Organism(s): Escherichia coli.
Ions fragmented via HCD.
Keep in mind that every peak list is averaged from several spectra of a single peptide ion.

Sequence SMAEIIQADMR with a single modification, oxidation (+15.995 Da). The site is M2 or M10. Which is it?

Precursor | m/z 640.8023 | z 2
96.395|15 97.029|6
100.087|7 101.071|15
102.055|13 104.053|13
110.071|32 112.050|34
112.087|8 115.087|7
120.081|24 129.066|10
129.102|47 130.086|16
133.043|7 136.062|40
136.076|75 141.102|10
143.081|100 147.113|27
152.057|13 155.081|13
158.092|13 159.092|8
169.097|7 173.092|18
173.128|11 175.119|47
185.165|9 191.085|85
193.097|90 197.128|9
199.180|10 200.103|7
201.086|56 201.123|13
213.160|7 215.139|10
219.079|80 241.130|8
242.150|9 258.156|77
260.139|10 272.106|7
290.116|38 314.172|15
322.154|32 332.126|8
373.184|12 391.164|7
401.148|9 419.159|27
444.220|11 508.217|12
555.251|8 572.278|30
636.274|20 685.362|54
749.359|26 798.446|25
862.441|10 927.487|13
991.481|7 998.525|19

The modification resides on M10; written in full, SMAEIIQADM[+15.9949]R. b2 at 219.079, b3 at 290.116 and y2 at 322.154 can be matched with the modification on M10, but not with it on M2.

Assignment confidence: high
Ions assigned: a2 at 191.085, b2 at 219.079, y2-CH4SO at 258.156, y6-CH4SO at 685.362, y1 at 175.119, b3 at 290.116, y2 at 322.154, y5-CH4SO at 572.278, b4 at 419.159, y6 at 749.359, y7-CH4SO at 798.446, y5 at 636.274, y9-CH4SO at 998.525, imm(Q) at 101.071, int(AEI) at 314.172, imm(M) at 104.053, y8-CH4SO at 927.487, y1-NH3 at 158.092, imm(E) at 102.055, y4 at 508.217, y3-CH4SO at 373.184, y4-CH4SO at 444.220, y7 at 862.441, b4-H2O at 401.148, imm(R-NH3) at 112.087, int(MAE) at 332.126, a4 at 391.164, y8 at 991.481, b3-H2O at 272.106